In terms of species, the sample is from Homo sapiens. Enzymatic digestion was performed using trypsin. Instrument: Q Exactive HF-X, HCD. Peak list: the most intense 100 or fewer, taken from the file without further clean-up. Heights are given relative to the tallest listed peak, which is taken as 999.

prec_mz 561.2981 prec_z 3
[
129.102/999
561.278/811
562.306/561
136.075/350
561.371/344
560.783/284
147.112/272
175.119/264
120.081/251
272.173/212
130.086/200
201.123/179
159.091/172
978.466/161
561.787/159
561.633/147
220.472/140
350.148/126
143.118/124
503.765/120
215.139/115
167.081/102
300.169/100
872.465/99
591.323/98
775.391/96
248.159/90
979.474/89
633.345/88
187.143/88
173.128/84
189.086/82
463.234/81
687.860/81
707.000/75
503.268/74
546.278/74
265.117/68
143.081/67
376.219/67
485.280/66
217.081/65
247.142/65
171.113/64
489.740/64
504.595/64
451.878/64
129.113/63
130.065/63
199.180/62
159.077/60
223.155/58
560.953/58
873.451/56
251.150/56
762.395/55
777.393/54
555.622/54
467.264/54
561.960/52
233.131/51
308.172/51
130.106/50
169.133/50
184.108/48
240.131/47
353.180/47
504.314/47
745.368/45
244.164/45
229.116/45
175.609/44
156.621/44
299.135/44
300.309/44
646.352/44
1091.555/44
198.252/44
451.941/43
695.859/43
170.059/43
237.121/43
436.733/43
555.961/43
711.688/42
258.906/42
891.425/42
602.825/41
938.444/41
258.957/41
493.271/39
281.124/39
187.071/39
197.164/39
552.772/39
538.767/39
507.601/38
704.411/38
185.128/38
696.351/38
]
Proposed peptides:
1) KYWLISEEEKTQK	very high, 99%
Mods: none | Calculated mass: 1680.8723 Da | Matched intensity: 31% | Bonds covered: 11 of 12 | Protein: F-box only protein 3 (FBXO3, Q9UK99) | Organism: Homo sapiens | Observed mass: 1680.872 Da
What each peak is: y(1) at 147.11 | y(3) at 376.22 | y(4) at 504.31 | y(5) at 633.35 | y(6) at 762.40 | y(7) at 891.43 | y(8) at 978.47 | y(8)^2 at 489.74 | y(9) at 1091.56 | y(9)^2 at 546.28 | y(10)^2 at 602.83 | y(11)^2 at 695.86 | y(12)^2 at 777.39 | b(4) at 591.32 | b(5) at 704.41 | y(1)-H2O at 129.10 | y(1)-NH3 at 130.09 | y(5)-H2O^2 at 308.17 | y(6)-NH3 at 745.37 | parent-NH3^3 at 555.62 | internal YWL at 463.23 | Imm-Y at 136.08 | Imm-W at 159.09 | parent-NH3^3 iso1 at 555.96 | y(8) iso1 at 979.47